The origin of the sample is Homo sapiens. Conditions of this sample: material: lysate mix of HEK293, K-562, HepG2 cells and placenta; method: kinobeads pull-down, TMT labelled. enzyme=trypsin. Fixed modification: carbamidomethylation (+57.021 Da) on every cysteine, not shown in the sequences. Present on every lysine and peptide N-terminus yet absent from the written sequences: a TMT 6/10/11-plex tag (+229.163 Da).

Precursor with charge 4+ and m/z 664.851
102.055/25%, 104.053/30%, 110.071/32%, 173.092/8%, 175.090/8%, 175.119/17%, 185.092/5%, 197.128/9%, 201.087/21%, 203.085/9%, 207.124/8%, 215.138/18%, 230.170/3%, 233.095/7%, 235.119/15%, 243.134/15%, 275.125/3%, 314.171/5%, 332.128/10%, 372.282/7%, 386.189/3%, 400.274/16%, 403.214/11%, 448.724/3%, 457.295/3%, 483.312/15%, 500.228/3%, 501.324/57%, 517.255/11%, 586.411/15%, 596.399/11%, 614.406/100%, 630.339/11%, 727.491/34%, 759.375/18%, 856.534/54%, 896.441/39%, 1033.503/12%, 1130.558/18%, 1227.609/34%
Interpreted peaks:
- 175.12: y1 +R
- 403.21: y3 +PM
- 517.26: y4 +N
- 630.34: y5 +L
- 759.38: y6 +E
- 896.44: y7 +H
- 448.72: y7^2
- 1033.50: y8 +H
- 1130.56: y9 +P
- 1227.61: y10 +P
- 400.27: b2 +GI
- 501.32: b3 +T
- 614.41: b4 +L
- 727.49: b5 +I
- 856.53: b6 +E
- 386.19: y3-NH3
- 500.23: y4-NH3
- 483.31: b3-H2O
- 596.40: b4-H2O
- 372.28: a2
- 586.41: a4
- 173.09: internal AE-CO
- 175.09: internal MA-CO
- 197.13: internal IT-H2O
- 201.09: internal AE
- 203.09: internal MA
- 207.12: internal PH-CO
- 215.14: internal IT
- 235.12: internal PH
- 243.13: internal IE
- 275.13: internal HH
- 314.17: internal AEI
- 332.13: internal EMA
- 102.06: imm E
- 104.05: imm M
- 110.07: imm H
- 230.17: tag ion
Peptide: GITLIEMAEIEPPHHELNPMR (prob. 99%)
Modified residues: only the fixed ones
Chemical formula: C114[13C]4H191N30[15N]O34S2
Cleavages seen: 14 of 20
Organism: Homo sapiens
Neutral mass: 2655.375 Da
Cleavage: one end was not made by the enzyme